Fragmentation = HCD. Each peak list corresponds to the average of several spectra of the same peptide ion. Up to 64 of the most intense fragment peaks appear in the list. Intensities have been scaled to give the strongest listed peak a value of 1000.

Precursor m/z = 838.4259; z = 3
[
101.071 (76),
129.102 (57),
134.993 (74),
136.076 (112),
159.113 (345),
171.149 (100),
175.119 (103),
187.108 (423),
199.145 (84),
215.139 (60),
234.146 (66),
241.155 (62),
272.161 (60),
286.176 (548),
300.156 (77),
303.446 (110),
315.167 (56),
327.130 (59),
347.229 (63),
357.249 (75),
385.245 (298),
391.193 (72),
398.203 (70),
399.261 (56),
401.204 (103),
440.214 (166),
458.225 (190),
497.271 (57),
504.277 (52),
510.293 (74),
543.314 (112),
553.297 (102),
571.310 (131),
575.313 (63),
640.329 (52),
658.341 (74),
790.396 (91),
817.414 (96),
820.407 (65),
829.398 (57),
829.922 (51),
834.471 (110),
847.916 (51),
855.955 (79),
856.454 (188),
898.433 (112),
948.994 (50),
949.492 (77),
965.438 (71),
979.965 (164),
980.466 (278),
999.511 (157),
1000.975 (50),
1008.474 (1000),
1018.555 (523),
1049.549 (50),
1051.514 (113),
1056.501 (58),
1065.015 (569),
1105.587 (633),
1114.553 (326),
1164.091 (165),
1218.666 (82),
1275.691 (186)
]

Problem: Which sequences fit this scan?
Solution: SVVVLGYTDRIGSDAYNQALSER [0.99]

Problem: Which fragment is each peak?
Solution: {"imm Q": 101.071, "imm Y": 136.076, "a2": 159.113, "internal-VV-CO": 171.149, "y1": 175.119, "b2": 187.108, "internal-VV": 199.145, "internal-ALS": 272.161, "b3": 286.176, "a4": 357.249, "b4": 385.245, "y3": 391.193, "internal-ALSE": 401.204, "y4": 504.277, "y5": 575.313, "y14^2": 790.396, "y7": 817.414, "y15^2": 847.916, "y16^2": 898.433, "y17^2": 979.965, "y17^2 M+1": 980.466, "y18^2": 1008.474, "y9": 1051.514, "y19-NH3^2": 1056.501, "y19^2": 1065.015, "y20^2": 1114.553, "y21^2": 1164.091}

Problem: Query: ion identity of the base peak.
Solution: The ion observed at m/z 1008.474 is y18^2. It represents the last 18 residues (GYTDRIGSDAYNQALSER), charge 2+.